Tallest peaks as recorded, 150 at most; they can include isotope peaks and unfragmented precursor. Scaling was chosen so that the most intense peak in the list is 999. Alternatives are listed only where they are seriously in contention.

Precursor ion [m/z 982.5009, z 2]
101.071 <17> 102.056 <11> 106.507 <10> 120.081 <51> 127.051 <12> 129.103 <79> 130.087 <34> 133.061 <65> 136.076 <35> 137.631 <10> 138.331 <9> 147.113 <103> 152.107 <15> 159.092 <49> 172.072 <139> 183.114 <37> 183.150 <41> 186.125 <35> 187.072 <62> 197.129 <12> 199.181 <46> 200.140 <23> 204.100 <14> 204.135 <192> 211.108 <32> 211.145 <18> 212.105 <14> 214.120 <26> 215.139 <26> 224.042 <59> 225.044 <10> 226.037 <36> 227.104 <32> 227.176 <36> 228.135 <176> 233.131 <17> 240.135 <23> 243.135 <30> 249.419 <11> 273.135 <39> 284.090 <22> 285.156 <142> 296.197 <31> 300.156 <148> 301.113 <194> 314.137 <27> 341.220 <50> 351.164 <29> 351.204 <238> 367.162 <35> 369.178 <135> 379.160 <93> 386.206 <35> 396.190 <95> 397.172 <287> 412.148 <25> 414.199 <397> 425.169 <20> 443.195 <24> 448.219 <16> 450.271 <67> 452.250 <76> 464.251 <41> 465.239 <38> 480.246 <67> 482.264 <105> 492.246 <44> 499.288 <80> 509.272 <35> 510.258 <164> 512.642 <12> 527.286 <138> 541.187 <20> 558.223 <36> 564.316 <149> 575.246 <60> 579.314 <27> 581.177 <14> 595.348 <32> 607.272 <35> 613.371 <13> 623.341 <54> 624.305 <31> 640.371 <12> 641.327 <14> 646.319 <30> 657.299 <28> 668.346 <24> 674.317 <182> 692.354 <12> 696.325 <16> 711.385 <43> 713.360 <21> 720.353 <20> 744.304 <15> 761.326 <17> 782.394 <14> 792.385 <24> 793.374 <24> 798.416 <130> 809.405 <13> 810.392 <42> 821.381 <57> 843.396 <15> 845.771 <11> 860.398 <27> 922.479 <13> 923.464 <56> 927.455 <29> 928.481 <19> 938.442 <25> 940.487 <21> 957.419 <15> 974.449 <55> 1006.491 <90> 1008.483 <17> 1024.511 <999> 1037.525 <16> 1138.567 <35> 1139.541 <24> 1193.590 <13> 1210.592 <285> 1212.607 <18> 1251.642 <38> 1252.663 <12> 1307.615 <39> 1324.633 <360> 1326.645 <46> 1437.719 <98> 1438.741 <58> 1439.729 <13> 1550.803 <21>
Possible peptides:
  LNGELINWPESFNVFGK | very strong, 98%
Mods: none
Molecular formula: C92H134N22O26
Calculated monoisotopic mass: 1962.9840 Da
Precursor mass error: +1.7 ppm
Intensity explained: 71%
Backbone bonds with an ion: 15 of 16
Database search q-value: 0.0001
Protein's organism: Bacillus subtilis
Observed mass: 1962.987 Da
Stretches of unproven order: L1-N2
Peak identities: 147.113 -> y1; 204.135 -> y2; 351.204 -> y3; 450.271 -> y4; 564.316 -> y5; 711.385 -> y6; 798.416 -> y7; 927.455 -> y8; 1024.511 -> y9; 1210.592 -> y10; 1324.633 -> y11; 1437.719 -> y12; 1550.803 -> y13; 228.135 -> b2; 285.156 -> b3; 414.199 -> b4; 527.286 -> b5; 640.371 -> b6; 940.487 -> b8; 129.103 -> y1-18; 130.087 -> y1-17; 186.125 -> y2-18; 1307.615 -> y11-17; 211.108 -> b2-17; 396.190 -> b4-18; 397.172 -> b4-17; 509.272 -> b5-18; 510.258 -> b5-17; 623.341 -> b6-17; 922.479 -> b8-18; 923.464 -> b8-17; 200.140 -> a2; 386.206 -> a4; 499.288 -> a5; 172.072 -> internal-NG; 187.072 -> internal-GE; 199.181 -> internal-LI-28; 214.120 -> internal-NV; 215.139 -> internal-EL-28; 227.104 -> internal-PE; 227.176 -> internal-LI; 243.135 -> internal-EL; 300.156 -> internal-GEL; 301.113 -> internal-NGE; 314.137 -> internal-PES; 341.220 -> internal-LIN; 448.219 -> internal-SFNV; 575.246 -> internal-PESFN; 674.317 -> internal-PESFNV; 102.056 -> E immonium; 120.081 -> F immonium; 159.092 -> W immonium

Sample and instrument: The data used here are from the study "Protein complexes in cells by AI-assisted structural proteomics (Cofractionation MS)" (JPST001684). Biological source: Bacillus subtilis subsp. subtilis str. 168. Sample details: strain: 168. Digested with trypsin. Analysis was carried out on Q Exactive.